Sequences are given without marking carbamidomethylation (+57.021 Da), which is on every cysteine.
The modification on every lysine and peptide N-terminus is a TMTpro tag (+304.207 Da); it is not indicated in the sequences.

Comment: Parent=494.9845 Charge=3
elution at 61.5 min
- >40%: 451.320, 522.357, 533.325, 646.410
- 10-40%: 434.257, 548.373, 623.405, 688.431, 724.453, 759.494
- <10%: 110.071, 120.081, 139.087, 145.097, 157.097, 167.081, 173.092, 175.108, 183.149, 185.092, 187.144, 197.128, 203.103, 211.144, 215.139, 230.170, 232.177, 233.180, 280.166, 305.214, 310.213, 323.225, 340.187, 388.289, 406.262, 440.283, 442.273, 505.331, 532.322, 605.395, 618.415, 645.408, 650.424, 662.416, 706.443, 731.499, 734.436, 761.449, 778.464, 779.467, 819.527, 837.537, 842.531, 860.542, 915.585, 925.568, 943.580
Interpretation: EVLLTTAK (0.99)
Chemical formula: C55[13C]14H121N11[15N]4O19 | Error: +0.2 ppm | Matched intensity: 82% | Bonds covered: 7 of 7 | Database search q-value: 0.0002 | Protein: Diacylglycerol kinase zeta (Dgkz, O08560) | Organism: Rattus norvegicus | Measured neutral mass: 1481.932 Da
What each peak is: 145.097 [internal-TA-CO], 173.092 [internal-TA], 175.108 [internal-TT-CO], 185.092 [internal-TT-H2O], 187.144 [internal-LT-CO], 197.128 [internal-LT-H2O], 203.103 [internal-TT], 215.139 [internal-LT], 305.214 [intact tag], 406.262 [a1], 434.257 [b1], 451.320 [y1], 505.331 [a2], 522.357 [y2], 533.325 [b2], 605.395 [y3-H2O], 618.415 [a3], 623.405 [y3], 646.410 [b3], 706.443 [y4-H2O], 724.453 [y4], 731.499 [a4], 759.494 [b4], 819.527 [y5-H2O], 837.537 [y5], 842.531 [b5-H2O], 860.542 [b5], 943.580 [b6-H2O]

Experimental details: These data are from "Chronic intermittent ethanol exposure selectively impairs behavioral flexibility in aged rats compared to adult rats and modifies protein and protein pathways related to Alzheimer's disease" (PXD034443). organism=Rattus norvegicus. The sample: material: hippocampus; time: aged (70 weeks old at start); tmt mix: ethanol gavage and water gavage rats; fraction: 9. Proteins were proteolysed with trypsin. Measured on Q Exactive HF.